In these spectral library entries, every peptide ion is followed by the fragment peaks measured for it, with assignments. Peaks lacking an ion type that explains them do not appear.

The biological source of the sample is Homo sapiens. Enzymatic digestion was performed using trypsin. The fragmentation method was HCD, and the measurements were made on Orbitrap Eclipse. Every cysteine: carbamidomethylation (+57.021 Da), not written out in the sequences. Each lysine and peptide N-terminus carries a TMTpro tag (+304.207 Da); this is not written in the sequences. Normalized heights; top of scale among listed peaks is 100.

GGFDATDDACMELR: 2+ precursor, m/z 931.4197
(158.092, 6) = y1-NH3
(175.118, 26) = y1
(261.090, 5) = int ME
(271.175, 7) = y2-NH3
(288.202, 34) = y2
(305.213, 5) = intact tag
(362.235, 7) = b1
(419.256, 4) = b2
(421.119, 6) = int CME
(492.157, 5) = int ACME
(538.329, 7) = a3
(548.285, 6) = y4
(566.324, 4) = b3
(681.350, 27) = b4
(752.387, 13) = b5
(779.351, 100) = y6
(853.435, 4) = b6
(894.378, 57) = y7
(968.460, 7) = b7
(1009.403, 7) = y8
(1083.487, 16) = b8
(1110.452, 5) = y9
(1154.524, 10) = b9
(1181.488, 62) = y10
(1296.518, 7) = y11
(1500.604, 6) = y13
Estimated probability: 99%

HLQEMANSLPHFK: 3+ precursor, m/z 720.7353
(110.071, 18) = immonium H
(120.081, 6) = immonium F
(207.124, 16) = int PH-CO
(221.640, 6) = b1(2+)
(235.119, 43) = int PH
(285.134, 5) = int HF
(305.214, 15) = intact tag
(342.211, 36) = b3(2+)
(368.227, 32) = y3(2+)
(406.733, 100) = b4(2+)
(414.278, 15) = a1
(416.753, 11) = y4(2+)
(442.273, 52) = b1
(451.320, 50) = y1
(472.253, 35) = b5(2+)
(507.772, 23) = b6(2+)
(555.357, 28) = b2
(564.792, 10) = b7(2+)
(598.388, 71) = y2
(599.303, 11) = b8-H2O(2+)
(608.309, 8) = b8(2+)
(683.415, 17) = b3
(735.446, 21) = y3
(812.457, 20) = b4
(832.499, 44) = y4
(943.498, 12) = b5
(1014.534, 7) = b6
(1128.574, 8) = b7
(1197.594, 5) = b8-H2O
(1215.608, 5) = b8
Estimated probability: 99%

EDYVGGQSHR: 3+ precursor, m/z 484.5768
(110.071, 5) = immonium H
(136.075, 37) = immonium Y
(158.091, 2) = y1-NH3
(175.118, 14) = y1
(225.097, 3) = int SH
(255.131, 2) = y4-H2O(2+)
(255.623, 5) = y4-NH3(2+)
(284.134, 2) = y5-NH3(2+)
(292.647, 3) = y5(2+)
(295.150, 4) = y2-NH3
(305.213, 5) = intact tag
(312.176, 5) = y2
(321.158, 5) = y6(2+)
(382.182, 3) = y3-NH3
(399.208, 12) = y3
(434.255, 11) = b1
(527.266, 3) = y4
(549.282, 100) = b2
(567.261, 2) = y5-NH3
(584.288, 11) = y5
(623.298, 2) = y6-H2O
(624.282, 8) = y6-NH3
(641.309, 83) = y6
(684.349, 16) = a3
(712.344, 58) = b3
(740.377, 11) = y7
(811.412, 2) = b4
Estimated probability: 99%

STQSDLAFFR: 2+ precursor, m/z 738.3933
(120.080, 13) = immonium F
(158.091, 6) = y1-NH3
(175.118, 27) = y1
(305.159, 15) = y2-NH3
(305.213, 14) = intact tag
(322.186, 7) = y2
(392.245, 11) = b1
(452.227, 11) = y3-NH3
(493.292, 6) = b2
(540.290, 9) = y4
(621.349, 7) = b3
(653.374, 100) = y5
(823.408, 41) = b5
(936.491, 10) = b6
(1007.528, 24) = b7
(1084.536, 9) = y9
(1154.592, 7) = b8
Estimated probability: 99%